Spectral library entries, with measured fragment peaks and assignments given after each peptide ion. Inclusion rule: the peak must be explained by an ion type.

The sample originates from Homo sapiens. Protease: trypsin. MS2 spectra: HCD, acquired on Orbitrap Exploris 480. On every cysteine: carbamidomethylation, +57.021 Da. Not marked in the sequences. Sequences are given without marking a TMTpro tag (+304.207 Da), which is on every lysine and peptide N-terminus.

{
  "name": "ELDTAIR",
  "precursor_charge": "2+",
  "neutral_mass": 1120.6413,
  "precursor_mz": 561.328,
  "mzs": [112.087,157.108,158.092,175.119,271.176,288.203,305.214,342.213,359.239,401.202,434.256,442.276,460.287,547.340,575.314,662.368,688.399,745.405,763.416,806.458,816.441,834.452],
  "intensities": [76,37,170,999,147,83,216,42,71,36,164,40,997,83,48,306,184,68,193,46,44,158],
  "assignment": ["immonium R-NH3","y1-H2O+","y1-NH3+","y1+","y2-NH3+","y2+","whole tag","y3-NH3+","y3+","int. LDTA","b1+","y4-H2O+","y4+","b2+","y5+","b3+","y6+","b4-H2O+","b4+","a5+","b5-H2O+","b5+"]
}
Reliability: 0.99

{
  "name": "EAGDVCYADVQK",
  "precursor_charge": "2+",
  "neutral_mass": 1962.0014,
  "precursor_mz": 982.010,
  "mzs": [136.076,260.107,305.214,395.139,406.263,434.257,451.320,477.299,505.294,510.165,561.367,562.315,562.352,579.378,677.343,678.447,748.417,776.411,793.476,864.511,908.445,936.442,1027.573,1071.516,1099.506,1170.542,1187.602,1285.569,1286.677,1384.640,1512.702],
  "intensities": [87,42,367,66,157,650,712,72,251,83,61,122,148,404,999,465,64,349,230,185,119,372,104,103,210,189,110,488,69,110,48],
  "assignment": ["immonium Y","int. VC","whole tag","int. CYA","a1+","b1+","y1+","a2+","b2+","int. CYAD","y2-H2O+","b3+","y2-NH3+","y2+","b4+","y3+","a5+","b5+","y4+","y5+","a6+","b6+","y6+","a7+","b7+","b8+","y7+","b9+","y8+","b10+","b11+"]
}
Reliability: 0.99